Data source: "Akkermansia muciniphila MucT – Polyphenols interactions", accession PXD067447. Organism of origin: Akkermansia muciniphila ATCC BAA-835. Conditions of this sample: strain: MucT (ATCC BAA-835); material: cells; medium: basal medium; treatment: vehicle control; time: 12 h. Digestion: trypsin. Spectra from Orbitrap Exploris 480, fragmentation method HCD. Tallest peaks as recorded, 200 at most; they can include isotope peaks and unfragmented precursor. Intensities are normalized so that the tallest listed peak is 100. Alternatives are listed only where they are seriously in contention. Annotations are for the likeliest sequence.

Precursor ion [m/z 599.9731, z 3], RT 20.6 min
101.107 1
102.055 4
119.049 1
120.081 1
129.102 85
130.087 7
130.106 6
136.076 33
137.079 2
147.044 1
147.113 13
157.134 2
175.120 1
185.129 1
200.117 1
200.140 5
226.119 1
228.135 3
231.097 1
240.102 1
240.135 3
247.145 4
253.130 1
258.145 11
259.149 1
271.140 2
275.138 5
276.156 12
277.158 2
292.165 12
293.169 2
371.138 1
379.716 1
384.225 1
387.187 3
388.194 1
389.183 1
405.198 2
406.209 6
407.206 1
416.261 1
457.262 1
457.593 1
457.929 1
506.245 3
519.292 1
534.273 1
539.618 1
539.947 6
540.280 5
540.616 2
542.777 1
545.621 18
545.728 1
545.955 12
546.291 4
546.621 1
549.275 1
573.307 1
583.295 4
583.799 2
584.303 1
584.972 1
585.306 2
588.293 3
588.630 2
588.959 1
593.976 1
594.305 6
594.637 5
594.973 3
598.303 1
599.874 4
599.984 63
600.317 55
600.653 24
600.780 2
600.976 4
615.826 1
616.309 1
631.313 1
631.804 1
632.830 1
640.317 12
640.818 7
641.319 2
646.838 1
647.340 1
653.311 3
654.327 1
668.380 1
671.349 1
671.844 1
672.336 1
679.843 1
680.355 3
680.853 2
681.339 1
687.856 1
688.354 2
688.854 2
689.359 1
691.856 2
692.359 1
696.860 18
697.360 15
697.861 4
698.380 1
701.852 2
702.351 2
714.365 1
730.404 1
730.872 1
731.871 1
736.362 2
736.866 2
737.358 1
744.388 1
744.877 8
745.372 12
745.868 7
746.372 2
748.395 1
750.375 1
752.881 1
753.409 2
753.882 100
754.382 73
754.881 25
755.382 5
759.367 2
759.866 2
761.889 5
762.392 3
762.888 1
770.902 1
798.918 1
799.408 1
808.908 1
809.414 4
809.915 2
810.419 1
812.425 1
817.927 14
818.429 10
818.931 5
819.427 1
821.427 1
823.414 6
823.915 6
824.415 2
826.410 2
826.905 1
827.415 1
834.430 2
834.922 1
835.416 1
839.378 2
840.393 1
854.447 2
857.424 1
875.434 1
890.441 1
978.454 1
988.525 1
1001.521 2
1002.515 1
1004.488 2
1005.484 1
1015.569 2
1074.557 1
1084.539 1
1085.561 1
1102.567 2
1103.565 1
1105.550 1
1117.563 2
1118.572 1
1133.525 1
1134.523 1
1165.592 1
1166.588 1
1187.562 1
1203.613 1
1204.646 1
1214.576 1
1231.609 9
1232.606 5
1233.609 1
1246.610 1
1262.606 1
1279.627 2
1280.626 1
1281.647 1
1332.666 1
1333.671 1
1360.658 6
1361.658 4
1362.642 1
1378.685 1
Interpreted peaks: y(13)^2 = 753.882; y(1)-H2O = 129.102; y(13)^2 iso1 = 754.382; imm Y = 136.076; y(13)^2 iso2 = 754.881; y(12)^2 = 696.860; y(14)^3 = 545.621; y(12)^2 iso1 = 697.360; y(14)^2 = 817.927; y(1) = 147.113; y(2) = 276.156; y(14)^3 iso1 = 545.955; y(11)^2 = 640.317; b(2) = 292.165; y(13)-NH3^2 = 745.372; y(2)-H2O = 258.145; y(14)^2 iso1 = 818.429; y(13)-H2O^2 = 744.877; y(11)^2 iso1 = 640.818; y(1)-NH3 = 130.087; y(13)-NH3^2 iso1 = 745.868; precursor-NH3^3 = 594.305; y(1)-H2O iso1 = 130.106; b(3) = 406.209; b(2)-NH3 = 275.138; NL-CO internal = 200.140; y(14)^2 iso2 = 818.931; precursor-NH3^3 iso1 = 594.637; y(13)^2 iso3 = 755.382; b(13)^2 = 761.889; y(14)^3 iso2 = 546.291; y(12)^2 iso2 = 697.861; imm E = 102.055; y(10)^2 = 583.295; y(14)-NH3^2 = 809.414; b(13)^2 iso1 = 762.392; y(3)-H2O = 387.187; y(4) = 506.245; y(5) = 653.311; precursor-NH3^3 iso2 = 594.973; NL internal = 228.135; y(7) = 839.378; y(14)-NH3^2 iso1 = 809.915; y(11) = 1279.627; b(14)^2 = 826.410; y(11)^2 iso2 = 641.319; y(10)^2 iso1 = 583.799; y(3) = 405.198; b(12)-NH3^2 = 688.854; imm Y iso1 = 137.079; y(13)-NH3^2 iso2 = 746.372; b(12)-H2O^2 = 688.354; b(2) iso1 = 293.169; y(2) iso1 = 277.158; b(13)-H2O^2 = 752.881; y(10) = 1165.592; y(11)-NH3 = 1262.606; b(14)^2 iso1 = 826.905; b(11)^2 = 646.838; y(11) iso1 = 1280.626; b(4) = 519.292; b(3)-NH3 = 389.183; imm K = 101.107; precursor-H2O^3 = 593.976; y(11)-NH3^2 = 631.804; y(14)-NH3^2 iso2 = 810.419; y(12)-H2O^2 = 687.856; b(13)^2 iso2 = 762.888; imm F = 120.081; b(5)-NH3 = 616.309; y(10) iso1 = 1166.588; TE internal = 231.097; y(2)-H2O iso1 = 259.149; y(3)-H2O iso1 = 388.194; b(10)^2 = 573.307; b(12)-NH3^2 iso1 = 689.359; y(14)^2 iso3 = 819.427; y(10)^2 iso2 = 584.303; y(8)-NH3 = 978.454; b(11)^2 iso1 = 647.340; y(11)-H2O^2 = 631.313; y(14)^3 iso3 = 546.621
Best match: YKNLNGLRGEFTEEK 90%
Modifications: none
Calculated mass: 1796.9057 Da
Precursor error: -4.6 ppm
Matched intensity: 66%
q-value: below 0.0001
Taxon: Akkermansia muciniphila
Precursor neutral mass: 1796.897 Da